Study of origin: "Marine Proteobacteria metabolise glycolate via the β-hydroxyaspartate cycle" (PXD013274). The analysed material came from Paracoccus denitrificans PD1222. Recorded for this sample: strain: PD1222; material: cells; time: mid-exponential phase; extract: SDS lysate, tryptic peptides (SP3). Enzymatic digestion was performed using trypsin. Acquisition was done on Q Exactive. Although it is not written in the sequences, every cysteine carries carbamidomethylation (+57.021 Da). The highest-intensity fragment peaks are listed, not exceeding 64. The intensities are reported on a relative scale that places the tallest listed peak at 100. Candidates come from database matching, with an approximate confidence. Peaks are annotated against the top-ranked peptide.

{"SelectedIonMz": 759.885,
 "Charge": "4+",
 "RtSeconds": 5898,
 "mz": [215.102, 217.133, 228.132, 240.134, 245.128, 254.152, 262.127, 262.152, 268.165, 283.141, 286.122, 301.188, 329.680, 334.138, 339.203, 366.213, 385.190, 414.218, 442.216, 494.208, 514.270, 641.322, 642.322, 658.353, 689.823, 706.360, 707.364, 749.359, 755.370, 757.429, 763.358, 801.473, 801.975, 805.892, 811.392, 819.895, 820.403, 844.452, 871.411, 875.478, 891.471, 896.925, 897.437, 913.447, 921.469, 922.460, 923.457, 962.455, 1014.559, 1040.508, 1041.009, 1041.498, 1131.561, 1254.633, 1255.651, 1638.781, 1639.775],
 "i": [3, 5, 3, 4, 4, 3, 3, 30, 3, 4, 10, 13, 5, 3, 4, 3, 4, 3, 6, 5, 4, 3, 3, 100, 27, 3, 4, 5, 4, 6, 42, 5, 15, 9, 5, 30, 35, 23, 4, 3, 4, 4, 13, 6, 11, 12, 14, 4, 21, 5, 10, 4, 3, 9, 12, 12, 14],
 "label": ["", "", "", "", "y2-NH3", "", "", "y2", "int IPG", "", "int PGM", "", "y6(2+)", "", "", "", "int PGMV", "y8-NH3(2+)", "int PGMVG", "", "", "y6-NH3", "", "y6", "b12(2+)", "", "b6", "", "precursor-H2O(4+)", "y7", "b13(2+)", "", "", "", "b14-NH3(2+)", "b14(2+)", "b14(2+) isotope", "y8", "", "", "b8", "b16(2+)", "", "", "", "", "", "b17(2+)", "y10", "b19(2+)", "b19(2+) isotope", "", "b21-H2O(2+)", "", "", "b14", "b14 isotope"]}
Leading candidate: VREQGHAIDDQEFIPGMVGISVPALDSR
ID confidence: 90%
Modified residues: none; Intensity explained: 69%; Bond coverage: 13 of 27; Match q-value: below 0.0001; Protein: Transcriptional regulator, IclR family (Pden_4433, A1BAF3); Protein positions: 188-215; Species: Paracoccus denitrificans; Precursor neutral mass: 3035.511 Da; Stretches of unproven order: V1-H6, A7-I8, D9-E12, P15-G16, P23-D26, S27-R28